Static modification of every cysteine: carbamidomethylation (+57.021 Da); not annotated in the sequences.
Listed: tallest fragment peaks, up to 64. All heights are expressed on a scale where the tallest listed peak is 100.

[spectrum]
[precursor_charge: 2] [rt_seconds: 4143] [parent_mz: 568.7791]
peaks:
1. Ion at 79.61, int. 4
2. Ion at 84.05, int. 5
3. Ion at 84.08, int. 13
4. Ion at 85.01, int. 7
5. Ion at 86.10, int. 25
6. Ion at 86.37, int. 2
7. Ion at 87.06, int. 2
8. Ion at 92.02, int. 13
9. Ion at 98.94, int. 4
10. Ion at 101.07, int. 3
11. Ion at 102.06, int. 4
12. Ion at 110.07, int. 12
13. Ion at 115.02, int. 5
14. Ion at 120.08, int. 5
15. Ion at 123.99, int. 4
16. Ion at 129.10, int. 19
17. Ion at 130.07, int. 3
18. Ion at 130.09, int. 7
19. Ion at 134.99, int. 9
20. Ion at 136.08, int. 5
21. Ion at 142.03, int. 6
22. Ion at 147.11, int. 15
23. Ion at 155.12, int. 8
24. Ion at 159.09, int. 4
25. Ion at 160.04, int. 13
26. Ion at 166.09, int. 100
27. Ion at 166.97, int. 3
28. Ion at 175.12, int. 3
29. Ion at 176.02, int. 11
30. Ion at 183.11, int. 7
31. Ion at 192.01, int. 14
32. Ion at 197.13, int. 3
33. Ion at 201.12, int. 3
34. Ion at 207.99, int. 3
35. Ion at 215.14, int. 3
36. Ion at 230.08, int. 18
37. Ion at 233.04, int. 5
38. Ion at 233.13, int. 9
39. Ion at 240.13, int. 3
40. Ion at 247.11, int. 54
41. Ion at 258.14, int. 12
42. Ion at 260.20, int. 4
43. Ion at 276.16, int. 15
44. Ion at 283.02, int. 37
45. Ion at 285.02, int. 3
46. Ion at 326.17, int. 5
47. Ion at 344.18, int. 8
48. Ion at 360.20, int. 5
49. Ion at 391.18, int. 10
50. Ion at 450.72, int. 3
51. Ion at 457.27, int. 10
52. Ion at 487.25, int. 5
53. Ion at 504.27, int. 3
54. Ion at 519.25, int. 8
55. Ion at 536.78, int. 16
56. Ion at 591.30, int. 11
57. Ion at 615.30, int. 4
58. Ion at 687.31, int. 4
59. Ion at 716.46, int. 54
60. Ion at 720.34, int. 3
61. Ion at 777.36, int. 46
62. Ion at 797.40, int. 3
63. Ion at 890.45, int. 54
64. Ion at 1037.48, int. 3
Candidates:
* VM[Oxidation]IGESIDEK (almost certain, 99%)
Chemical formula: C47H81N11O19S
Calculated mass: 1135.5431 Da
Precursor mass error: +0.5 ppm
Matched intensity: 44%
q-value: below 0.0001
Species: Mus musculus
Precursor neutral mass: 1135.544 Da
Residues the ladder does not order: none
Explained peaks:
y1	147.11
y2	276.16
y3	391.18
y4	504.27
y5	591.30
y6	720.34
y7	777.36
y8	890.45
y9	1037.48
y9++	519.25
b2	247.11
b3	360.20
y1-H2O	129.10
y1-NH3	130.09
y2-H2O	258.14
y4-NH3	487.25
b2-CH4SO	183.11
precursor-CH4SO++	536.78
Imm-E-H2O	84.05
Imm-K-NH3	84.08
Imm-L/I	86.10
Imm-E	102.06

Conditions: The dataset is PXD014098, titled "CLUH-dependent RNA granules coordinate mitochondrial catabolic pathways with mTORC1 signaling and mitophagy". Sample origin: Mus musculus. Sample details: material: primary hepatocytes; genotype: liver-specific Cluh knockout. The peptides result from digestion with trypsin. Tandem mass spectra were obtained on Q Exactive by means of HCD fragmentation.